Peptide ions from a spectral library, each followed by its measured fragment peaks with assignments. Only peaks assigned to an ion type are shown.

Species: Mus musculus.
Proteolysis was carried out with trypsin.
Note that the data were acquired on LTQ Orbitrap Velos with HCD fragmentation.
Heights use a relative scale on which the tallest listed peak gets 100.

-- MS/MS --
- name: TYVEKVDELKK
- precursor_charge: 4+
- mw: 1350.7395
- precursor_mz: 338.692
m/z  Relative intensity %  annotation
129.10  100.0  y1-H2O+
130.09  15.6  y1-NH3+
136.08  85.6  imm(Y)
147.11  18.4  y1+
237.12  25.4  a2+
257.20  7.3  y2-H2O+
275.21  22.6  y2+
344.15  8.5  internal VDE
388.29  9.1  y3+
499.32  9.1  y4-H2O+
632.35  8.1  y5+
731.43  10.9  y6+
Probability: 0.99